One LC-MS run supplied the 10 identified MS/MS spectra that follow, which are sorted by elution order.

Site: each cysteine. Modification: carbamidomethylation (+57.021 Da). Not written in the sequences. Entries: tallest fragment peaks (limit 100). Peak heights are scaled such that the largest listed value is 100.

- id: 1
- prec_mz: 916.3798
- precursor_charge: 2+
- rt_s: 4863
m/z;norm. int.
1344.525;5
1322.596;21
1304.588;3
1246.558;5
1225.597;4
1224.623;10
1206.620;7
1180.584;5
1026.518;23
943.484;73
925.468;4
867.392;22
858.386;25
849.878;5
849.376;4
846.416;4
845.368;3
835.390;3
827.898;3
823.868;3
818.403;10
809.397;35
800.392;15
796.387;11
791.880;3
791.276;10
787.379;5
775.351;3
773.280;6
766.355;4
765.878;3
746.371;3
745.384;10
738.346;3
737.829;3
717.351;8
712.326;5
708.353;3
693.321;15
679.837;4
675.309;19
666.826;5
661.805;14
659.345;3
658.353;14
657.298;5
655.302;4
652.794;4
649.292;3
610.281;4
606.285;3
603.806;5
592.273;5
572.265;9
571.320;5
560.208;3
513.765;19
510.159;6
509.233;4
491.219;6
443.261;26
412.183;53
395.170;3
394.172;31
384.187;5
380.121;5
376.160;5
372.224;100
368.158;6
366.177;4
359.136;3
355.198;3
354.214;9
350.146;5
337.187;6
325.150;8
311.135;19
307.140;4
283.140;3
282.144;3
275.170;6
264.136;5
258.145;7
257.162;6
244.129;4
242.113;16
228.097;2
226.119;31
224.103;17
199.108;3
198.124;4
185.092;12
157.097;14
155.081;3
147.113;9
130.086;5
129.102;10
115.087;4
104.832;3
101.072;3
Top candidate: SPGS(ph)TPTT(ph)PTSSQAPQK, 95%
Mass error: +0.7 ppm
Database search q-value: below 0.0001
Measured neutral mass: 1830.745 Da
Labelled peaks: 372.224: y3, 943.484: y9, 412.183: b5-H3PO4, 226.119: int. PQ, 443.261: y4, 1026.518: y10-H3PO4, 867.392: precursor-H3PO4^2+, 1322.596: y12, 311.135: b4-H3PO4, 513.765: y10-H3PO4^2+, 224.103: b3-H2O, 242.113: b3, 661.805: y12^2+, 658.353: y6, 157.097: a2, 185.092: b2, 745.384: y7, 129.102: y1-H2O, 1224.623: y12-H3PO4, 147.113: y1, 572.265: int. PTSSQA, 354.214: y3-H2O, 258.145: y2-NH3, 510.159: b5, 257.162: y2-H2O, 275.170: y2, 384.187: int. SQAP, 712.326: y13^2+, 380.121: int. PTT(ph), 130.086: y1-NH3, 571.320: y5, 925.468: y9-H2O, 509.233: b6-H3PO4, 652.794: y12-H2O^2+, 198.124: int. PQ-CO, 610.281: b7-H3PO4, 355.198: y3-NH3, 1304.588: y12-H2O, 775.351: y15-H3PO4^2+, 155.081: int. PG, 199.108: int. TP, 823.868: y16-H3PO4^2+, 101.072: Imm-Q

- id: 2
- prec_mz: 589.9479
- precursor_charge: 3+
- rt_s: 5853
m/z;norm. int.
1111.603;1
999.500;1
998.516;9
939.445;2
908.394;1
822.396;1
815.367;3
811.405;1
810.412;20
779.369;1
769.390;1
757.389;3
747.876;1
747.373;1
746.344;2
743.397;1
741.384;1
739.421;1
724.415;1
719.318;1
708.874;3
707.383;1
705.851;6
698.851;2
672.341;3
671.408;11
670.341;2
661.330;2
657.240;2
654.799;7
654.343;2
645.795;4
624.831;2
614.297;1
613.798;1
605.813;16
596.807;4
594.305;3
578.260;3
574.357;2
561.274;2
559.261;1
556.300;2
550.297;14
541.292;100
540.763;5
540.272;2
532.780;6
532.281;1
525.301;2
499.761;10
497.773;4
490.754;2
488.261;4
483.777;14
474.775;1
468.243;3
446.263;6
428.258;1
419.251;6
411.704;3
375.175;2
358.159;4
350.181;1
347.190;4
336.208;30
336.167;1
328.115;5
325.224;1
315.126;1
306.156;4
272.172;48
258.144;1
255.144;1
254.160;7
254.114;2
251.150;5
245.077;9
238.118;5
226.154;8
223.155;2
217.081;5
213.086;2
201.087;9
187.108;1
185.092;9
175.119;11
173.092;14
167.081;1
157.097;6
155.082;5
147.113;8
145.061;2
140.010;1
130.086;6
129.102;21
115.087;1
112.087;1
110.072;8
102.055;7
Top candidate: SPS(ph)PAHLPDDPKVAEK, 95%
Mass error: -1.2 ppm
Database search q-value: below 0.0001
Measured neutral mass: 1766.822 Da
Labelled peaks: 336.208: y6^2+, 129.102: y1-H2O, 671.408: y6, 499.761: y9^2+, 998.516: y9, 185.092: b2, 147.113: y1, 110.072: Imm-H, 102.055: Imm-E, 157.097: a2, 446.263: y4, 130.086: y1-NH3, 328.115: int. PDD, 306.156: int. PAH, 347.190: y3, 708.874: y13^2+, 672.341: b7-H3PO4, 254.114: b3-H3PO4, 556.300: y10^2+, 624.831: y11^2+, 657.240: b6, 490.754: y9-H2O^2+, 574.357: y5, 525.301: int. PKVAE, 769.390: b8-H3PO4, 258.144: y2-H2O, 559.261: b6-H3PO4, 167.081: b2-H2O, 325.224: int. PKV, 1111.603: y10, 743.397: y14-H3PO4^2+

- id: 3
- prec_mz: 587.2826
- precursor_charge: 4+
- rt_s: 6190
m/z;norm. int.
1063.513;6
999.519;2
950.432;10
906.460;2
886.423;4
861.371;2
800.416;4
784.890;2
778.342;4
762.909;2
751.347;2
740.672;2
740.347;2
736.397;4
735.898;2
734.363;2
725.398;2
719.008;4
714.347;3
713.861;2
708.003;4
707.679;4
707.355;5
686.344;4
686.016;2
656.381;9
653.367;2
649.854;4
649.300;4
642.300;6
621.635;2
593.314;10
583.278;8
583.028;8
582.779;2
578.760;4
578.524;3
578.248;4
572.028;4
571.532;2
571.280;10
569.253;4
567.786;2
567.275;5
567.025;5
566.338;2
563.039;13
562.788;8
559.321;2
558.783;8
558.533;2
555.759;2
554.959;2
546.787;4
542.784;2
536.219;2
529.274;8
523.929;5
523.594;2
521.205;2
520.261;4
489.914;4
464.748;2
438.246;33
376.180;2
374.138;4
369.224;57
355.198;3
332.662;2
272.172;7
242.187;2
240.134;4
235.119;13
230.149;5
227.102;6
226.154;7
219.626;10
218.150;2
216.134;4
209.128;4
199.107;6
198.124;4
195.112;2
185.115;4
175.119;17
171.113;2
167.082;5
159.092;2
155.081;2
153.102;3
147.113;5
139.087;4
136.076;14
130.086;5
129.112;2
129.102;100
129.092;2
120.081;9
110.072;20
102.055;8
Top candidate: KPEM(ox)FETAIKESTSSKS(ph)PPR, 99%
Mass error: +1.6 ppm
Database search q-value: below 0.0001
Measured neutral mass: 2345.101 Da
Labelled peaks: 369.224: y3, 438.246: y4-H3PO4, 175.119: y1, 563.039: precursor-H3PO4^4+ 13C, 593.314: y11-H3PO4^2+, 219.626: y4-H3PO4^2+, 950.432: b8, 571.280: precursor-CH4SO^4+, 120.081: Imm-F, 583.278: precursor-NH3^4+ 13C, 102.055: Imm-E, 529.274: y10-H3PO4^2+, 583.028: precursor-NH3^4+, 562.788: precursor-H3PO4^4+, 272.172: y2, 226.154: b2, 227.102: int. PE, 199.107: int. PE-CO, 1063.513: b9, 642.300: y11^2+, 216.134: int. SK, 778.342: b6, 185.115: y3^2+, 649.300: b5, 886.423: b8-CH4SO, 198.124: int. SK-H2O, 649.854: y12-H3PO4^2+, 374.138: int. PEM(ox), 578.248: y10^2+, 569.253: y10-H2O^2+, 489.914: y13^3+, 209.128: b2-NH3, 800.416: y15-H3PO4^2+, 355.198: b3, 714.347: b6-CH4SO, 571.532: precursor-CH4SO^4+ 13C, 653.367: y6-H3PO4, 536.219: y4, 332.662: y5^2+, 566.338: y5-H3PO4, 376.180: y6^2+, 784.890: y14^2+, 195.112: int. PP, 129.112: Imm-R, 751.347: y6, 734.363: y13^2+, 735.898: y14-H3PO4^2+, 861.371: b7-H2O, 999.519: b9-CH4SO, 582.779: precursor-H2O^4+, 242.187: int. IK, 464.748: y9-H3PO4^2+, 521.205: int. PEM(ox)F, 523.594: y14^3+

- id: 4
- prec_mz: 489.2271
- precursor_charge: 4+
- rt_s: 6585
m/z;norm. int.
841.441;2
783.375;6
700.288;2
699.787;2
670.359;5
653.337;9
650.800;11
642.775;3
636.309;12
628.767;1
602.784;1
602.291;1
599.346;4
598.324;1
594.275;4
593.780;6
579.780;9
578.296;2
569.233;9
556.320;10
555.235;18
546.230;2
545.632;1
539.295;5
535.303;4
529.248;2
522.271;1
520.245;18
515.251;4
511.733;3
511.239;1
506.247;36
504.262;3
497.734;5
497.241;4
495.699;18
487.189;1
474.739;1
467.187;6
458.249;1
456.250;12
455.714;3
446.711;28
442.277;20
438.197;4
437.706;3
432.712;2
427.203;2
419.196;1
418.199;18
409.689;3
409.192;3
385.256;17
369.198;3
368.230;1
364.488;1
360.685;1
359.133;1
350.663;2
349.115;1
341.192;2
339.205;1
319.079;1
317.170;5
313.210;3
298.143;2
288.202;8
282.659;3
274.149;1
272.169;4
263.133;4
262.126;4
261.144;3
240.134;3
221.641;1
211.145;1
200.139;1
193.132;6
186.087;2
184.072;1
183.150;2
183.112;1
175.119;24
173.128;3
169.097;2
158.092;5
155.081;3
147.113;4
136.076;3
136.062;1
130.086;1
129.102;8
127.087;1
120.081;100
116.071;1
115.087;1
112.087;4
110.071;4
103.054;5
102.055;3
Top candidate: RRHNS(ph)SDGFFNNGPLR, 90% or RRHNSS(ph)DGFFNNGPLR, 10%
The site of the modification is ambiguous.
Mass error: +1.9 ppm
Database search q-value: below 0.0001
Measured neutral mass: 1952.879 Da
Labelled peaks under the best match: 120.081: Imm-F, 446.711: b8-H3PO4^2+, 175.119: y1, 442.277: y4, 520.245: b9-H3PO4^2+, 418.199: b7-H3PO4^2+, 495.699: b8^2+, 385.256: y3, 650.800: b11-H3PO4^2+, 556.320: y5, 653.337: y6-NH3, 569.233: b9^2+, 288.202: y2, 193.132: y3^2+, 593.780: b10-H3PO4^2+, 467.187: b7^2+, 158.092: y1-NH3, 317.170: b5-H3PO4^2+, 539.295: y5-NH3, 670.359: y6, 112.087: Imm-R-NH3, 110.071: Imm-H, 313.210: b2, 282.659: b4^2+, 155.081: int. GP, 700.288: b11^2+ 13C, 699.787: b11^2+, 183.150: int. PL-CO, 211.145: int. PL, 127.087: int. GP-CO, 274.149: b4-NH3^2+, 221.641: y4^2+, 487.189: b8-NH3^2+, 368.230: y3-NH3, 360.685: b6-H3PO4^2+

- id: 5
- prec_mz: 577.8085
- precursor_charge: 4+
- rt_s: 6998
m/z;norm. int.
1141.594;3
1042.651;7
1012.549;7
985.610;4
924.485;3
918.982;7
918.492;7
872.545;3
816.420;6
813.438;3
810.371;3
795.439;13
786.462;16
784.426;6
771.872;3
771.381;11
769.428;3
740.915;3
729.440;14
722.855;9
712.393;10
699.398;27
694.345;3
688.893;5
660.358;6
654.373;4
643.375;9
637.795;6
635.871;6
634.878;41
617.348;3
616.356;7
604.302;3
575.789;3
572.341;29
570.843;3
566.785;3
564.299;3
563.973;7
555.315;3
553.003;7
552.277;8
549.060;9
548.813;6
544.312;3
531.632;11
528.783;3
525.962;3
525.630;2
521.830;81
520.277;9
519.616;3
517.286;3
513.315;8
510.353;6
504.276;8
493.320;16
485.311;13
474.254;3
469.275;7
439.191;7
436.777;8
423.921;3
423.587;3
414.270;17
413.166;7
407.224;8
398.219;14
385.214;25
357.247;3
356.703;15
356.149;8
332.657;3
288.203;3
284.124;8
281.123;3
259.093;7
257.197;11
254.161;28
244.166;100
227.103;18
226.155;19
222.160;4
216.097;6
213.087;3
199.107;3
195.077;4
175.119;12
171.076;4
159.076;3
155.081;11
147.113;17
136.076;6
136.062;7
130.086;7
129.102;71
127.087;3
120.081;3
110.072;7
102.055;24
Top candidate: KKPRPPPALGPEETS(ph)ASAGLPK, 90% or KKPRPPPALGPEET(ph)SASAGLPK, 5%
The site of the modification is ambiguous.
Mass error: +2.6 ppm
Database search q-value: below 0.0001
Measured neutral mass: 2307.205 Da
Labelled peaks under the best match: 244.166: y2, 521.830: b10^2+, 129.102: b2^2+, 634.878: b12^2+, 572.341: y6, 254.161: int. PR, 699.398: b13^2+, 102.055: Imm-E, 226.155: y2-H2O, 227.103: int. PE, 414.270: y4, 147.113: y1, 493.320: b9^2+, 356.703: y8-H3PO4^2+, 485.311: y5, 257.197: b2, 155.081: int. GP, 712.393: y8-H3PO4, 643.375: y7, 407.224: y9-H3PO4^2+, 436.777: b8^2+, 284.124: int. GPE, 513.315: b10-NH3^2+, 130.086: y1-NH3, 1042.651: b10, 616.356: int. PRPPPA, 259.093: int. EE, 413.166: int. GPEE, 510.353: b4, 216.097: int. SAG, 784.426: b15-H3PO4^2+, 357.247: y3, 740.915: b14-H2O^2+, 199.107: int. PE-CO, 555.315: y6-NH3, 810.371: y8, 423.921: b12^3+ 13C, 813.438: y9-H3PO4, 127.087: int. GP-CO, 872.545: b8, 159.076: int. AS, 423.587: b12^3+

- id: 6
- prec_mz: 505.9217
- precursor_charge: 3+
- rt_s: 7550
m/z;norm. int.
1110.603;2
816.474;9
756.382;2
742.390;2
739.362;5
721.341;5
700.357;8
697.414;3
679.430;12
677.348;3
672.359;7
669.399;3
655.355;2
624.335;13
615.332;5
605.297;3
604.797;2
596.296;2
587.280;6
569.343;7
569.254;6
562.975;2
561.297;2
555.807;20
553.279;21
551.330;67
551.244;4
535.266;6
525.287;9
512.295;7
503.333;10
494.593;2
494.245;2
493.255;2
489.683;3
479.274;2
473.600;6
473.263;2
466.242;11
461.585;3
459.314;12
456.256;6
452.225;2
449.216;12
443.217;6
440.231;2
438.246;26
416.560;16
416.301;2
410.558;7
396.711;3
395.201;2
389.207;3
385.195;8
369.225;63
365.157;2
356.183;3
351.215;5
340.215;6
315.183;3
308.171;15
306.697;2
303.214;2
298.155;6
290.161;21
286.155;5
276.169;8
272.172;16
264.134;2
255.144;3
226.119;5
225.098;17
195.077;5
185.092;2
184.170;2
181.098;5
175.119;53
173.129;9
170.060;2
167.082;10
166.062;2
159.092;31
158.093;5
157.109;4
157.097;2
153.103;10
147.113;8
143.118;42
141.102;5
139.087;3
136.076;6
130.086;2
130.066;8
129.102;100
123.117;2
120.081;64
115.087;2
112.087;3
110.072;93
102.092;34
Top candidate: GIHSGTWKLS(ph)PPR, 99%
Mass error: +2.5 ppm
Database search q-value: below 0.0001
Measured neutral mass: 1514.743 Da
Labelled peaks: 110.072: Imm-H, 551.330: y5-H3PO4, 369.225: y3, 175.119: y1, 143.118: a2, 159.092: Imm-W, 438.246: y4-H3PO4, 553.279: b6, 290.161: b3-H2O, 555.807: y10-H3PO4^2+, 225.098: int. HS, 272.172: y2, 308.171: b3, 624.335: y11-H3PO4^2+, 679.430: y6-H3PO4, 449.216: y11^3+, 153.103: b2-H2O, 525.287: b10-H3PO4^2+, 276.169: y5-H3PO4^2+, 512.295: y9-H3PO4^2+, 535.266: b6-H2O, 340.215: y6-H3PO4^2+, 158.093: y1-NH3, 739.362: b7, 351.215: y3-H2O, 721.341: b7-H2O, 157.109: y1-H2O, 112.087: Imm-R-NH3, 315.183: int. WK, 605.297: y10^2+ 13C, 255.144: y2-NH3, 389.207: y6^2+, 604.797: y10^2+, 1110.603: y10-H3PO4, 395.201: b4, 473.263: precursor-H3PO4^3+, 452.225: b5

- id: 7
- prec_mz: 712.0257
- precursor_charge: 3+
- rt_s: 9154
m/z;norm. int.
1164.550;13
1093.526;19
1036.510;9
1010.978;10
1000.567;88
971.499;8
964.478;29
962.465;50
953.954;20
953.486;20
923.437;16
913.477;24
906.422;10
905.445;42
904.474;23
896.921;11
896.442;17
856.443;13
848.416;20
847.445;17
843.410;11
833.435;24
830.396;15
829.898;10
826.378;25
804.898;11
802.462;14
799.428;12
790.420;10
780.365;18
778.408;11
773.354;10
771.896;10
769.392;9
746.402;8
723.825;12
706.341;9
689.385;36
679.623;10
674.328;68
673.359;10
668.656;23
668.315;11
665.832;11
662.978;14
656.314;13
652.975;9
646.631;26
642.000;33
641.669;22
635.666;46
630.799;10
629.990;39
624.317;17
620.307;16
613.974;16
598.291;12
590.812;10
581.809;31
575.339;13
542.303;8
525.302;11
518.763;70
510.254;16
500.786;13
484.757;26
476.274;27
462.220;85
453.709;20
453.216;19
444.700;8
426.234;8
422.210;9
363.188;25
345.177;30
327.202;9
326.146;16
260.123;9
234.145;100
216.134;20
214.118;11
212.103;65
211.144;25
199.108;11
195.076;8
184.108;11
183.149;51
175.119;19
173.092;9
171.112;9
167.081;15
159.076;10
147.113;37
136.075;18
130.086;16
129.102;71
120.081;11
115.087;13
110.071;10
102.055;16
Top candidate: LPNNSSRPST(ph)PTINVLESK, 95%
Mass error: +4.0 ppm
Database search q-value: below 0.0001
Measured neutral mass: 2133.055 Da
Labelled peaks: 234.145: y2, 1000.567: y9, 129.102: y1-H2O, 518.763: b10-H3PO4^2+, 674.328: y12-H2O^2+, 212.103: int. PN, 183.149: a2, 962.465: y17^2+, 905.445: y16^2+, 147.113: y1, 689.385: y6, 345.177: y3-H2O, 476.274: y4, 363.188: y3, 211.144: b2, 913.477: y17-H3PO4^2+, 953.486: b9, 953.954: y17-NH3^2+, 848.416: y15^2+, 216.134: y2-H2O, 780.365: b14^2+, 896.442: y16-H2O^2+, 130.086: y1-NH3, 326.146: int. PNN, 102.055: Imm-E, 830.396: b15^2+ 13C, 802.462: y7, 1164.550: y10-NH3, 656.314: int. PNNSSR, 575.339: y5, 500.786: y9^2+, 856.443: y16-H3PO4^2+, 799.428: y15-H3PO4^2+, 214.118: int. NV, 896.921: y16-NH3^2+, 199.108: int. PT, 184.108: int. PN-CO, 804.898: y14^2+, 525.302: int. PTINV, 829.898: b15^2+, 1010.978: y18^2+, 706.341: precursor-NH3^3+, 327.202: int. INV, 173.092: y3-H2O^2+, 1036.510: b10-H3PO4, 422.210: b4-NH3, 769.392: b7, 171.112: int. PT-CO, 542.303: y10-H3PO4^2+, 426.234: int. PTIN

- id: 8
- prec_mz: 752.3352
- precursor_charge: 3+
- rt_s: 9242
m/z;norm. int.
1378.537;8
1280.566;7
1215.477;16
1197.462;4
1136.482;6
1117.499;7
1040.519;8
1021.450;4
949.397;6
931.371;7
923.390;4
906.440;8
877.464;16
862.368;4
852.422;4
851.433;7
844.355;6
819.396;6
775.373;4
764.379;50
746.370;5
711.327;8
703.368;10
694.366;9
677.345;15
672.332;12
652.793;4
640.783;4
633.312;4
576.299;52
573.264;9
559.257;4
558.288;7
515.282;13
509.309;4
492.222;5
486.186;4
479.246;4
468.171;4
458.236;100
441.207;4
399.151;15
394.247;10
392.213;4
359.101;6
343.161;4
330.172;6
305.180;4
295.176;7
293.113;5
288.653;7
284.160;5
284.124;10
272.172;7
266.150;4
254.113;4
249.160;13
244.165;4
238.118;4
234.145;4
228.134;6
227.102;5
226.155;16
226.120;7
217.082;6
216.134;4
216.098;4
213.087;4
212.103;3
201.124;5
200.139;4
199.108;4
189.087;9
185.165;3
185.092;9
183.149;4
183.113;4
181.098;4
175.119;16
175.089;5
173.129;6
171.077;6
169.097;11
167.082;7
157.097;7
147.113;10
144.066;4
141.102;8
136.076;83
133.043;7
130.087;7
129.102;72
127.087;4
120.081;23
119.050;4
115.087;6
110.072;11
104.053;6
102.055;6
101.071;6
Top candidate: DTCYS(ph)PKPSVYLSTPSSASK, 90% or DTCYSPKPS(ph)VYLSTPSSASK, 10%
The site of the modification is ambiguous.
Mass error: -1.2 ppm
Measured neutral mass: 2253.984 Da
Labelled peaks under the best match: 136.076: Imm-Y, 129.102: y1-H2O, 576.299: y6, 764.379: y8, 1215.477: b10, 877.464: y9, 677.345: y7, 147.113: y1, 189.087: a2, 1040.519: y10, 1378.537: b11, 133.043: Imm-C(cam), 1280.566: b11-H3PO4, 288.653: y6^2+, 1117.499: b10-H3PO4, 558.288: y6-H2O, 130.087: y1-NH3, 359.101: b3-H2O, 330.172: y7-H2O^2+, 217.082: b2, 284.160: int. PSV, 746.370: y8-H2O, 392.213: y4, 509.309: int. PKPSV, 559.257: b10-H3PO4^2+, 479.246: y5, 640.783: b11-H3PO4^2+, 234.145: y2, 266.150: int. PSV-H2O, 923.390: b16-H2O^2+, 216.134: y2-H2O, 1197.462: b10-H2O, 305.180: y3, 343.161: int. PSSA

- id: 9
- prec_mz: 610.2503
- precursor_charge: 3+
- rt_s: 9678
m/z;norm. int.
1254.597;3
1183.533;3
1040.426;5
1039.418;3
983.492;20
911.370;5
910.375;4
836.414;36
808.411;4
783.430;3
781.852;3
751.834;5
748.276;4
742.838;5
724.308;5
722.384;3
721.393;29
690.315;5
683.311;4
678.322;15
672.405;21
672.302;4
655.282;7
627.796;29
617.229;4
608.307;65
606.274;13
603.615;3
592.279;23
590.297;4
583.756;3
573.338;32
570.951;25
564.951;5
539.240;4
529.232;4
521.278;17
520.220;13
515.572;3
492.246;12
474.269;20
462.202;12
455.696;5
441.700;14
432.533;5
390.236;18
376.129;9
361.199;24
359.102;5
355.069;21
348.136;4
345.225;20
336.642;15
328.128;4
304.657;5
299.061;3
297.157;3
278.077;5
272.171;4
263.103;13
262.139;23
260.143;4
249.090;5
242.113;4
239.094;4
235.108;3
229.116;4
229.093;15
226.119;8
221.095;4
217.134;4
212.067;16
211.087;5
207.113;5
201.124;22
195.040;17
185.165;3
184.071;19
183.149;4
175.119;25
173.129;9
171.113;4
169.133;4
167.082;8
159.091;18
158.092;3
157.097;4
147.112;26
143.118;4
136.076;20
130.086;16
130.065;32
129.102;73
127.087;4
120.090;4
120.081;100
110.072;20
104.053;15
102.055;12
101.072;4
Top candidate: NNM(ox)TAS(ph)MFDLSMKDK, 99%
Mass error: +2.6 ppm
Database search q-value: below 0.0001
Measured neutral mass: 1827.729 Da
Labelled peaks: 120.081: Imm-F, 129.102: y1-H2O, 608.307: y5, 836.414: y7, 721.393: y6, 627.796: y11-H3PO4^2+, 147.112: y1, 361.199: y6^2+, 592.279: y10-H3PO4^2+, 262.139: y2, 201.124: int. LS, 983.492: y8, 390.236: y3, 521.278: y4, 212.067: b2-NH3, 130.086: y1-NH3, 678.322: y12-H3PO4^2+, 229.093: b2, 104.053: Imm-M, 263.103: int. FD, 492.246: y8^2+, 462.202: int. SMKD, 376.129: b3, 173.129: int. LS-CO, 249.090: int. M(ox)T, 211.087: b2-H2O, 751.834: y13-H3PO4^2+, 304.657: y5^2+, 359.102: b3-NH3, 748.276: b7-H3PO4, 260.143: int. MK, 348.136: a3, 617.229: b6-H3PO4, 221.095: int. M(ox)T-CO, 229.116: int. DL, 590.297: y5-H2O, 1254.597: y11-H3PO4, 235.108: int. FD-CO, 1183.533: y10-H3PO4

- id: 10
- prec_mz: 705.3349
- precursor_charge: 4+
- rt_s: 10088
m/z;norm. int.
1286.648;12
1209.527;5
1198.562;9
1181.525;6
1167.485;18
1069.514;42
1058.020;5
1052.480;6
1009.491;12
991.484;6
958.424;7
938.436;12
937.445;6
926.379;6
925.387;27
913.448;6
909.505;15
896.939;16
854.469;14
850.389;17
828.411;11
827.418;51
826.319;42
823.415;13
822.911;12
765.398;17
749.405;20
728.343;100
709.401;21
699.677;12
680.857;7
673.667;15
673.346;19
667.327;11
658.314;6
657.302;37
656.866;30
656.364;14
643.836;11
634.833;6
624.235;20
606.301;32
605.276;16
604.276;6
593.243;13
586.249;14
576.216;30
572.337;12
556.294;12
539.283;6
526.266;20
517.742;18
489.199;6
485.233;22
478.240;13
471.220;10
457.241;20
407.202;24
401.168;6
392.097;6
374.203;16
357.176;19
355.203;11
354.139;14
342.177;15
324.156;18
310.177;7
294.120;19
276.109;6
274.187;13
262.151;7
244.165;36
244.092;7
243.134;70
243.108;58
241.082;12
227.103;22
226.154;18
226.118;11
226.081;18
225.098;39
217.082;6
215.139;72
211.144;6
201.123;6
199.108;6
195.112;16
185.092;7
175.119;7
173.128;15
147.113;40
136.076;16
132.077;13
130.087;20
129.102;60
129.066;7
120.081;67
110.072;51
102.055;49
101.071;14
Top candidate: SHS(ph)LAQPPEFDSGVETFSIHAEKPK, 95%
Mass error: +3.3 ppm
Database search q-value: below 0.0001
Measured neutral mass: 2817.310 Da
Labelled peaks: 120.081: Imm-F, 129.102: y1-H2O, 110.072: Imm-H, 102.055: Imm-E, 147.113: y1, 225.098: b2, 244.165: y2, 606.301: b6-H3PO4, 576.216: b5, 407.202: b4-H3PO4, 709.401: y6, 130.087: y1-NH3, 294.120: b3-H3PO4, 324.156: int. PPE, 226.154: y2-H2O, 765.398: y14^2+, 909.505: y8, 101.071: Imm-Q, 586.249: int. PPEFD, 478.240: b5-H3PO4, 823.415: y15^2+ 13C, 572.337: y5, 1009.491: y18^2+, 822.911: y15^2+, 355.203: y6^2+, 643.836: y11^2+, 471.220: int. PPEF, 392.097: b3, 489.199: int. PEFD, 401.168: b7^2+, 634.833: y11-H2O^2+, 1058.020: y19^2+

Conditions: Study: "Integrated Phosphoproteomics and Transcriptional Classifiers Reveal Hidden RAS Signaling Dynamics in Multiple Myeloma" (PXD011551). The sample derives from Homo sapiens. Phosphoproteomics of human multiple myeloma cell lines to study RAS-related signaling. Here two lines, MM.1S and AMO-1, are profiled in three biological replicates each, label-free. Sample conditions: health: multiple myeloma; strain: MM.1S; extract: phosphopeptide enrichment (Fe3+-IMAC). Enzyme: trypsin. Note that the data were acquired on Q Exactive Plus with HCD fragmentation.